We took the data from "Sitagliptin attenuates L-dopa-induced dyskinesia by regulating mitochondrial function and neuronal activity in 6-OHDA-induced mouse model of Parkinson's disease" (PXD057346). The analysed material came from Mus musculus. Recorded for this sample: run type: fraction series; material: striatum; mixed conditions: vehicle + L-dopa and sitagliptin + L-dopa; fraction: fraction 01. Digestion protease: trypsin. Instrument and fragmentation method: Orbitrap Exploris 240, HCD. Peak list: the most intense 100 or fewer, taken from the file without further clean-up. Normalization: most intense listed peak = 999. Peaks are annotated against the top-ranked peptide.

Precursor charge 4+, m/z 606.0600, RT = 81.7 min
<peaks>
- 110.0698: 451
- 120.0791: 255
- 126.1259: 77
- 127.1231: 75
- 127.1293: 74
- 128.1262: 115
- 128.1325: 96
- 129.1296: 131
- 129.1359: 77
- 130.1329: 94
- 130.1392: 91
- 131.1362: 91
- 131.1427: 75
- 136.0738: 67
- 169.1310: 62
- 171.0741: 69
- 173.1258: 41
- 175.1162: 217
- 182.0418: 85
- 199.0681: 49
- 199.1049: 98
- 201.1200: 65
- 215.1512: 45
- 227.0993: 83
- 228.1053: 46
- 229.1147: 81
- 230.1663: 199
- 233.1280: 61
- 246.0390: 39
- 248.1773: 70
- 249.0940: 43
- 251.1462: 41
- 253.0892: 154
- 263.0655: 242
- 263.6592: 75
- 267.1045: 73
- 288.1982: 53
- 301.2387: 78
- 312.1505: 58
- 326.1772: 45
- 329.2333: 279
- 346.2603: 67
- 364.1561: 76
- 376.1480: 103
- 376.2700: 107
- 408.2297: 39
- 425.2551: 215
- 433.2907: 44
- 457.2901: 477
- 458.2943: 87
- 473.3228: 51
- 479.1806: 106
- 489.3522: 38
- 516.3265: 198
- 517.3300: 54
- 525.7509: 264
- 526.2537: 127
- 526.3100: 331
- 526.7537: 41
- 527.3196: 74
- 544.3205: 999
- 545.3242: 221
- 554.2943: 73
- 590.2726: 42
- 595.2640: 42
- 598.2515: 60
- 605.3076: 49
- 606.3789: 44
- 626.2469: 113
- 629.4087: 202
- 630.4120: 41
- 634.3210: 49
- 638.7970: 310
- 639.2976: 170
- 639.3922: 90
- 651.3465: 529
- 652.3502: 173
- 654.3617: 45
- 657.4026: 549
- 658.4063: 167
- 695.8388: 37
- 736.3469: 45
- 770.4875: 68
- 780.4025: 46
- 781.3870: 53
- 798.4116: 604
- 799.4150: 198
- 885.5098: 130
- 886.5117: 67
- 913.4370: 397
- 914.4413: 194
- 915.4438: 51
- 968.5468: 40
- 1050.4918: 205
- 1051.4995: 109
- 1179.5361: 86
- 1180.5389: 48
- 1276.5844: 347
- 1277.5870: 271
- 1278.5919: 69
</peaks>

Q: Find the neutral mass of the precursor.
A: A neutral mass of 2420.211 Da follows from (m/z − 1.00728) × 4.

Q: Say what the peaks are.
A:
m/z 175.12: y1
m/z 288.20: y2
m/z 425.26: y3
m/z 554.29: y4
m/z 651.35: y5
m/z 326.18: y5^2
m/z 798.41: y6
m/z 913.44: y7
m/z 1050.49: y8
m/z 525.75: y8^2
m/z 1179.54: y9
m/z 590.27: y9^2
m/z 1276.58: y10
m/z 638.80: y10^2
m/z 329.23: b1
m/z 457.29: b2
m/z 544.32: b3
m/z 657.40: b4
m/z 770.49: b5
m/z 885.51: b6
m/z 408.23: y3-17
m/z 634.32: y5-17
m/z 780.40: y6-18
m/z 781.39: y6-17
m/z 526.31: b3-18
m/z 639.39: b4-18
m/z 968.55: b7-64
m/z 301.24: a1
m/z 516.33: a3
m/z 629.41: a4
m/z 173.13: SL-28 internal
m/z 199.10: PE-28 internal
m/z 201.12: SL internal
m/z 227.10: PE internal
m/z 229.11: LD internal
m/z 249.09: EH-18 internal
m/z 251.15: HL internal
m/z 253.09: HD internal
m/z 263.07: DM(ox) internal
m/z 267.10: EH internal
m/z 364.16: PEH internal
m/z 376.15: LDM(ox) internal
m/z 479.18: PEHD internal
m/z 626.25: PEHDF internal
m/z 110.07: H immonium
m/z 120.08: F immonium
m/z 230.17: tag ion
m/z 126.13: reporter
m/z 127.12: reporter
m/z 127.13: reporter
m/z 128.13: reporter
m/z 128.13: reporter
m/z 129.13: reporter
m/z 129.14: reporter
m/z 130.13: reporter
m/z 130.14: reporter
m/z 131.14: reporter
m/z 131.14: reporter
m/z 458.29: b2+i
m/z 517.33: a3+i
m/z 526.25: y8^2+i
m/z 526.75: y8^2+2i
m/z 545.32: b3+i
m/z 630.41: a4+i
m/z 639.30: y10^2+i
m/z 652.35: y5+i
m/z 658.41: b4+i
m/z 799.42: y6+i
m/z 886.51: b6+i
m/z 914.44: y7+i
m/z 915.44: y7+2i
m/z 1051.50: y8+i
m/z 1180.54: y9+i
m/z 1277.59: y10+i
m/z 1278.59: y10+2i

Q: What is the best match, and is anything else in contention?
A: {"(tmt)-VQSLLDM(ox)LPEHDFPEHLR": "very high"}